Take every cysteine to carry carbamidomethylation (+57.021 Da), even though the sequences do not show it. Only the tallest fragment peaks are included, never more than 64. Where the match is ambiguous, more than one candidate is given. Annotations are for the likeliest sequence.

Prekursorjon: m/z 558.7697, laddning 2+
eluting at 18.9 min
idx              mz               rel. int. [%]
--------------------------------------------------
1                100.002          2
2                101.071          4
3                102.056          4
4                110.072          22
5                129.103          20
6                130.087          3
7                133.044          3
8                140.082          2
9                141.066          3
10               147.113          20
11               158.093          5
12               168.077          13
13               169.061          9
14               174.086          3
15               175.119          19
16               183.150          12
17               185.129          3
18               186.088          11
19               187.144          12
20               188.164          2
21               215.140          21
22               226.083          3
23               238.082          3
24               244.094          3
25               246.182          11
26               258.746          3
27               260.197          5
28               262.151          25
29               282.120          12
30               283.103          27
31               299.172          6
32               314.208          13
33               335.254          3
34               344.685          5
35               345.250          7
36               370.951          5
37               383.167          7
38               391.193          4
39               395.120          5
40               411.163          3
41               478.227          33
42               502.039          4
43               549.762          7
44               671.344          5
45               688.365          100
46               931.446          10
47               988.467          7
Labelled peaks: 175.119 y1 +R; 262.151 y2 +S; 391.193 y3 +E; 478.227 y4 +S; 688.365 y6 +PI; 344.685 y6++; 931.446 y8 +NE; 988.467 y9 +G; 186.088 b2 +QG; 671.344 y6-NH3; 168.077 b2-H2O; 169.061 b2-NH3; 282.120 b3-H2O; 283.103 b3-NH3; 411.163 b4-H2O; 101.071 a1; 158.093 a2; 549.762 precursor-H2O++; 226.083 int. NE-H2O; 244.094 int. NE; 102.056 immonium E
Rank 1: QGNEPISESR (99%)
Modifications: none | Formula: C44H73N15O19 | Bond coverage: 7 of 9 | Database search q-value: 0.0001 | Order taken from the database: N3-E4, P5-I6

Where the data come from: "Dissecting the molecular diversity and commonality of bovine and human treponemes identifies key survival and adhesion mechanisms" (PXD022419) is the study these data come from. Sample conditions: material: cell pellet. The peptides come from proteins digested with trypsin. Run on Q Exactive.